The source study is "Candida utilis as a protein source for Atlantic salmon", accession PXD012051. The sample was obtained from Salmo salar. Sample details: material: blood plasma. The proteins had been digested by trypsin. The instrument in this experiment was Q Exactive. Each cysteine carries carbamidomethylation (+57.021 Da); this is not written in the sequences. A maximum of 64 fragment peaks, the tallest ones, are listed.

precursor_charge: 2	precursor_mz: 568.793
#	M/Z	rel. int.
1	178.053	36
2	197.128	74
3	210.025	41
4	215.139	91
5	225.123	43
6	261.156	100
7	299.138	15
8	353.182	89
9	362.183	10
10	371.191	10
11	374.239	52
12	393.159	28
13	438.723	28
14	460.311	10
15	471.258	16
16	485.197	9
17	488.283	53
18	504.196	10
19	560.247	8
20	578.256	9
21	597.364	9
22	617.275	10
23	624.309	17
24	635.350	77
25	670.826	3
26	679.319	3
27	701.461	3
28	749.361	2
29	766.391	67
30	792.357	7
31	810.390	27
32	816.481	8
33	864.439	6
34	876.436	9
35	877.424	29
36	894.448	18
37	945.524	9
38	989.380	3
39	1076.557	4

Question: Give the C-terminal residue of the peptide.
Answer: Lysine, symbol K.

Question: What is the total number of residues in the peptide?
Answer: The peptide has 10 residues.

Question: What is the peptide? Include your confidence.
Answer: ELQMFNIGGK - very strong

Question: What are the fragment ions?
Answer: a2 (215.139) | b2-H2O (225.123) | y3 (261.156) | b3-H2O (353.182) | b3 (371.191) | y4 (374.239) | int. MFN (393.159) | y5-NH3 (471.258) | y5 (488.283) | y6 (635.350) | y7-NH3 (749.361) | y7 (766.391) | b7 (876.436) | y8-NH3 (877.424) | y8 (894.448)
Apparently also in the isolation window: QTSADKMEDLQSLLK (3+, m/z 569.63): y4 (460.311) | y7 (816.481) | y8 (945.524) | y9 (1076.557)